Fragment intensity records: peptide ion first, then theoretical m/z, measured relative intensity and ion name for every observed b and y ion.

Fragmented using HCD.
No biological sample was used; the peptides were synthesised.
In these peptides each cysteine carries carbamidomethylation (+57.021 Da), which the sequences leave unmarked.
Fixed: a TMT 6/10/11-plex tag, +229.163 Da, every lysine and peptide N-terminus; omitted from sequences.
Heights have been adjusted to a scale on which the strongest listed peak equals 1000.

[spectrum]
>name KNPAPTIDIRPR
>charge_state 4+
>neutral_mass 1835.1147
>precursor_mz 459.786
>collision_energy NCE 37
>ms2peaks
967.5684|30 (y(8)+),
869.5609|20 (b(4)+),
701.4710|20 (b(2)+),
656.3839|10 (y(5)+),
648.3898|210 (b(8)++),
590.8763|20 (b(7)++),
587.4281|20 (b(1)+),
568.3328|10 (y(10)++),
541.3569|30 (y(4)+),
534.3343|80 (b(6)++),
484.2878|50 (y(8)++),
483.8105|10 (b(5)++),
435.2841|200 (b(4)++),
399.7655|40 (b(3)++),
351.2392|180 (b(2)++),
294.2177|30 (b(1)++),
272.1717|100 (y(2)+),
271.1821|1000 (y(4)++),
214.6400|10 (y(3)++),
175.1190|40 (y(1)+)

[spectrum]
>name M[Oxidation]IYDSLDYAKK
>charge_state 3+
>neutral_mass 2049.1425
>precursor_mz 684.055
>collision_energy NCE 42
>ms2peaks
1397.8041|30 (y(8)+),
1282.7771|30 (y(7)+),
1195.7451|20 (y(6)+),
1082.6610|70 (y(5)+),
967.6341|90 (y(4)+),
855.4120|20 (b(5)+),
837.4794|80 (y(10)++),
804.5707|100 (y(3)+),
780.9373|120 (y(9)++),
768.3799|40 (b(4)+),
733.5336|100 (y(2)+),
699.4056|70 (y(8)++),
653.3530|20 (b(3)+),
641.8922|300 (y(7)++),
598.3762|70 (y(6)++),
541.8342|110 (y(5)++),
490.2897|60 (b(2)+),
484.3207|1000 (y(4)++),
402.7890|150 (y(3)++),
377.2056|230 (b(1)+),
376.2757|660 (y(1)+),
367.2704|100 (y(2)++)

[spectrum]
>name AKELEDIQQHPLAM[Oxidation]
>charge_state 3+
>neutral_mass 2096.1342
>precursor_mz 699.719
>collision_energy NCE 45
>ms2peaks
1385.8041|20 (b(8)+),
1257.7455|30 (b(7)+),
1144.6614|140 (b(6)+),
1029.6345|20 (b(5)+),
900.5919|20 (b(4)+),
787.5078|30 (b(3)+),
757.4349|40 (b(9)++),
693.4056|170 (b(8)++),
658.4652|20 (b(2)+),
629.3764|160 (b(7)++),
572.8344|1000 (b(6)++),
515.3209|90 (b(5)++),
450.7996|50 (b(4)++),
447.2272|40 (y(4)+),
394.2575|90 (b(3)++),
350.1744|10 (y(3)+),
329.7362|20 (b(2)++),
301.2073|30 (b(1)+),
237.0903|120 (y(2)+),
166.0532|90 (y(1)+)

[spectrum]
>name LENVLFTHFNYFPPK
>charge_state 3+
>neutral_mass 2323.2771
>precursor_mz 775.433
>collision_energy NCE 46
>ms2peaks
1046.6084|140 (b(7)+),
945.5607|270 (b(6)+),
798.4922|750 (b(5)+),
717.4497|60 (y(4)+),
685.4082|1000 (b(4)+),
592.3373|30 (b(8)++),
586.3398|940 (b(3)+),
570.3813|500 (y(3)+),
473.3285|760 (y(2)+),
472.2969|280 (b(2)+),
376.2757|870 (y(1)+),
343.2543|190 (b(1)+),
285.6943|20 (y(3)++),
237.1679|20 (y(2)++)

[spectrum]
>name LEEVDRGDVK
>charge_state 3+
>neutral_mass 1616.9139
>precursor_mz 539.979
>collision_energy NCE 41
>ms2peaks
1143.5844|20 (b(8)+),
815.4348|350 (b(5)+),
700.4079|190 (b(4)+),
647.3926|440 (y(4)+),
638.3408|150 (y(9)++),
621.8300|20 (b(9)++),
601.3395|710 (b(3)+),
590.3711|120 (y(3)+),
573.8195|160 (y(8)++),
572.2958|510 (b(8)++),
514.7823|20 (b(7)++),
509.2982|170 (y(7)++),
486.2716|100 (b(6)++),
475.3441|630 (y(2)+),
472.2969|400 (b(2)+),
459.7639|40 (y(6)++),
402.2505|490 (y(5)++),
376.2757|1000 (y(1)+),
343.2543|210 (b(1)+)